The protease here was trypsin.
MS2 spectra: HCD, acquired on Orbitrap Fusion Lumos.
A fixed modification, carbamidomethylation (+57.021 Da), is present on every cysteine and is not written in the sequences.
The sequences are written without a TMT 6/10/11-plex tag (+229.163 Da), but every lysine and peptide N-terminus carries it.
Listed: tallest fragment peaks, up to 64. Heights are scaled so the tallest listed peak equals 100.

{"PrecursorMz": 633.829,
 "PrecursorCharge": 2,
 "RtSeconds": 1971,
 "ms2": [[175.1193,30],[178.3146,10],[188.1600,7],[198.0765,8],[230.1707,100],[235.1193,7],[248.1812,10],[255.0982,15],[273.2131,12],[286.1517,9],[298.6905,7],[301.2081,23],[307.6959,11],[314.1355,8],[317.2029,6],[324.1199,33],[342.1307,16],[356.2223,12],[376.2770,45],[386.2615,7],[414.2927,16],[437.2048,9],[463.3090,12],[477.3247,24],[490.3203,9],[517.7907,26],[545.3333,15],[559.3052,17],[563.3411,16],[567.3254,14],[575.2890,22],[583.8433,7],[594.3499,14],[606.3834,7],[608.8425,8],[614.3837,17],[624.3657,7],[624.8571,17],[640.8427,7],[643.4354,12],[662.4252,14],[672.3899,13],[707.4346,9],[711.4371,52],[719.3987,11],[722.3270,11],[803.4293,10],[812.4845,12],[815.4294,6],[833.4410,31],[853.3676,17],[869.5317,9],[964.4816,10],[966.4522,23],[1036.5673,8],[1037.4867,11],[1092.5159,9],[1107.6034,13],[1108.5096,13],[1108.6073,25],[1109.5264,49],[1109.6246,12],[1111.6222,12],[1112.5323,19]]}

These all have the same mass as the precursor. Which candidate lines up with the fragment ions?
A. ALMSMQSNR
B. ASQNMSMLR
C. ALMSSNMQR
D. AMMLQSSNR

(C)
How many b and y ions does each candidate match? 7 for A, 3 for B, 10 for C and 3 for D.

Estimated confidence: confident
Fragment matches: 230.1707 is tag ion, 833.4410 is b6+, 175.1193 is y1+, 301.2081 is b1+, 966.4522 is y8+, 853.3676 is y7+, 414.2927 is b2+, 545.3333 is b3+, 273.2131 is a1+, 719.3987 is b5+, 722.3270 is y6+, 964.4816 is b7+, 286.1517 is y2-NH3+, 815.4294 is b6-H2O+
Probable second peptide in the scan: SNQIMSK, charge 2, m/z 633.37; its peaks: 376.2770 is y1+, 463.3090 is y2+, 559.3052 is b3+, 594.3499 is y3+, 672.3899 is b4+, 707.4346 is y4+, 803.4293 is b5+